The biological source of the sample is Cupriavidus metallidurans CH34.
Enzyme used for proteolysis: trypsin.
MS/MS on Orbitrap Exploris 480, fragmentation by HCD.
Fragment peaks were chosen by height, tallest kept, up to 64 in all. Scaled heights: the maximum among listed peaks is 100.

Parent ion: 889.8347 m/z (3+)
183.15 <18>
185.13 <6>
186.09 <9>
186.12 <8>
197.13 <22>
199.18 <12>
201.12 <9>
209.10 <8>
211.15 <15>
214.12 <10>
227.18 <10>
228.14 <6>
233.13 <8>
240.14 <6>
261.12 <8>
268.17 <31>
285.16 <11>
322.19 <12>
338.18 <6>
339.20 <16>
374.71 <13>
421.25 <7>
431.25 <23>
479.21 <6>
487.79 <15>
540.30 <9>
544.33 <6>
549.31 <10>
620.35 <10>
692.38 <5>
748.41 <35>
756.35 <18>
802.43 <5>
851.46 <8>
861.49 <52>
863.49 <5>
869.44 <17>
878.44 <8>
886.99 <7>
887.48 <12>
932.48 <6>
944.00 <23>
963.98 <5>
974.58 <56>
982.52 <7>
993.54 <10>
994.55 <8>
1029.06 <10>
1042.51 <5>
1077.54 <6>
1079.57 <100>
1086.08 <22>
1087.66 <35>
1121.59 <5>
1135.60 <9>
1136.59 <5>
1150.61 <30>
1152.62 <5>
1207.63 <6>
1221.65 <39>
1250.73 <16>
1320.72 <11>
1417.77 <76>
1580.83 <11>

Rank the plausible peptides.
AHIVQAQLLIYPVAAPLLTTESYR (99%)

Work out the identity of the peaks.
mz,ion
1079.57,y(9)
1417.77,y(13)
974.58,b(9)
861.49,b(8)
1221.65,y(11)
1087.66,b(10)
748.41,b(7)
268.17,int. PVA
1150.61,y(10)
431.25,b(8)²⁺
197.13,int. PV
183.15,int. PL-CO
756.35,y(6)
869.44,y(7)
339.20,int. PVAA
1250.73,b(11)
211.15,int. PL
487.79,b(9)²⁺
374.71,b(7)²⁺
322.19,b(3)
199.18,int. LL-CO
1580.83,y(14)
1320.72,y(12)
549.31,b(5)
227.18,int. LL
620.35,b(6)
540.30,y(9)²⁺
261.12,int. YP
209.10,b(2)
233.13,int. YP-CO
982.52,y(8)
421.25,b(4)
338.18,y(2)
228.14,int. VQ
544.33,b(10)²⁺
240.14,int. AAP

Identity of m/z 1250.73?
The annotation at m/z 1250.73 is b(11), which stands for the first 11 residues (AHIVQAQLLIY), charge 1+.

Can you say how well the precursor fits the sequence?
Using the theoretical m/z of 889.8338, one obtains an error of +1.0 ppm.

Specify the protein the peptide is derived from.
Esterase/lipase (Rmet_3492, Q1LHL2), residues 176 to 199.

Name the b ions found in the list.
b2, b3, b4, b5, b6, b7, b8, b9, b10 and b11.